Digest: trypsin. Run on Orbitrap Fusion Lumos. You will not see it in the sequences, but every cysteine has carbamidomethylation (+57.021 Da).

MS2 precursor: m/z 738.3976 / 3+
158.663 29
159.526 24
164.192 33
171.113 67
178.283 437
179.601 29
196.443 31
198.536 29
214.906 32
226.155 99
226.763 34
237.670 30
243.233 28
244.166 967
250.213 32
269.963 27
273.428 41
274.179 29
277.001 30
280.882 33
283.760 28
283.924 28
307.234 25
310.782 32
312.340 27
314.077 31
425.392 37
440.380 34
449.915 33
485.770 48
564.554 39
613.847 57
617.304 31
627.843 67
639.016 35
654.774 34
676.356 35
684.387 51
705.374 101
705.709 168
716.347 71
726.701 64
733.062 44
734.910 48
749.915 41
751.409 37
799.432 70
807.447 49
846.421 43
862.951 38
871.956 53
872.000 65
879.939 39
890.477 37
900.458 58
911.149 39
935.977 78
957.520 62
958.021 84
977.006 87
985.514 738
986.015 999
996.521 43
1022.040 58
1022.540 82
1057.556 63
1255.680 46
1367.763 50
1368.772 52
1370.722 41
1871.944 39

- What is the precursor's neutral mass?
  Result 2212.171 Da; calc: (m/z − 1.00728) × 3.

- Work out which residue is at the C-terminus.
  The residue is lysine (K).

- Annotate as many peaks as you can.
  244.166 is y2, 846.421 is y8, 807.447 is y15++, 957.520 is y18++, 1022.040 is y19++, 1057.556 is y20++, 705.374 is y20+++, 171.113 is b2, 485.770 is b9++, 627.843 is b12++, 1367.763 is b13, 684.387 is b13++, 734.910 is b14++, 799.432 is b15++, 985.514 is b19++, 226.155 is y2-H2O, 862.951 is b17-NH3++, 977.006 is b19-NH3++, 705.709 is y20+++ M+1, 958.021 is y18++ M+1, 986.015 is b19++ M+1, 1022.540 is y19++ M+1, 1368.772 is b13 M+1

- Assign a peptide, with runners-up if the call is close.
  VAEGDKITRGQVLTEGSIDPK
Est. probability: 0.99